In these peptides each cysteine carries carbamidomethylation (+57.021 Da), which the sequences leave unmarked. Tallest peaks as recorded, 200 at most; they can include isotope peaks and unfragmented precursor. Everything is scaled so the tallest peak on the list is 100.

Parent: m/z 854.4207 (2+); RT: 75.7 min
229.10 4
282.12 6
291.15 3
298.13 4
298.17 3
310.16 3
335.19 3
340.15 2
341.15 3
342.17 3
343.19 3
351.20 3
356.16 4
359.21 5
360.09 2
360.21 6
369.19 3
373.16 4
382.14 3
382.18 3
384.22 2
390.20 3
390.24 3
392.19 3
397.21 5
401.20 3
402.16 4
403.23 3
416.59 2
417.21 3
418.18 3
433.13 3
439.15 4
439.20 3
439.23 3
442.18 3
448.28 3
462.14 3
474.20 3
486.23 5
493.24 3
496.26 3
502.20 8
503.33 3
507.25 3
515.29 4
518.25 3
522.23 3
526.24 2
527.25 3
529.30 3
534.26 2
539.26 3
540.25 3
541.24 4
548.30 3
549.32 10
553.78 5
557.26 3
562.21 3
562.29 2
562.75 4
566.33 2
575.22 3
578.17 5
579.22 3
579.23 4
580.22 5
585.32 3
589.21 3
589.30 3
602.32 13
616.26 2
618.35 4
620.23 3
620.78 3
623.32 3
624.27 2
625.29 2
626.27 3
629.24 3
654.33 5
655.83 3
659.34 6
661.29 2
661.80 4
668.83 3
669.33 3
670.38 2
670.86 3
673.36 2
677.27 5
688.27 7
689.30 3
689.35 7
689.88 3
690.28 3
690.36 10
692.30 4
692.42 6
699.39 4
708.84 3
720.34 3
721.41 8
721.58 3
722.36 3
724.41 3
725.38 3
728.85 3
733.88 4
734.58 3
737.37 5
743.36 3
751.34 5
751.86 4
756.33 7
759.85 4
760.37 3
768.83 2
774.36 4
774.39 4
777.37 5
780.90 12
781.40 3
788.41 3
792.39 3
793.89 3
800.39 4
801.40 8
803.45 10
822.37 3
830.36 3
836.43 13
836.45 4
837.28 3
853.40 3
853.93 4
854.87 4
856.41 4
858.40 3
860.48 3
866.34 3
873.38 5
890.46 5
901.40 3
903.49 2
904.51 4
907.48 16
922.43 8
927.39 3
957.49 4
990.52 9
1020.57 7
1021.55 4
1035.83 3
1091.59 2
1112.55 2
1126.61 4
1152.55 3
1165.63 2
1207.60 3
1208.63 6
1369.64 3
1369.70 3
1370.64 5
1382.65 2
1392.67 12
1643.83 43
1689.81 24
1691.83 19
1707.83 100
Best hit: M[Oxidation]PQEWLADATTLTSK - very strong
Backbone bonds with an ion: 10 of 14 | Protein match: Small ribosomal subunit protein mS35 (rsm24, Q09705) | Location: 220-234 | Order not shown by the fragments: P2-Q3, A9-T10, T13-K15
Assignments: 335.19 = y(3) | 373.16 = b(3) | 448.28 = y(4) | 474.20 = a(4) | 502.20 = b(4) | 549.32 = y(5) | 659.34 = y(12)-H2O^2+ | 688.27 = b(5) | 721.41 = y(7) | 780.90 = y(14)^2+ | 781.40 = y(14)^2+ isotope | 836.43 = y(8) | 907.48 = y(9) | 1020.57 = y(10) | 1707.83 = precursor

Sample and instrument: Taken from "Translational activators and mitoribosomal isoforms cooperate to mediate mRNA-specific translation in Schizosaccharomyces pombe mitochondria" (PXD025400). The biological material was derived from Schizosaccharomyces pombe 927. The study identifies translational activators (Cbp7, Cbp8) and partners controlling Cytb and Cox1 synthesis in fission yeast mitochondria. cMyc-tagged Cbp7, Mrh5 and Ppr4 were immunoprecipitated from mitochondrial extracts, with an untagged wild type as control, and co-purifying proteins were identified by LC-MS/MS. Conditions of this sample: material: mitochondria; extract: anti-cMyc immunoprecipitate. The digestion used trypsin. The instrument used was timsTOF Pro.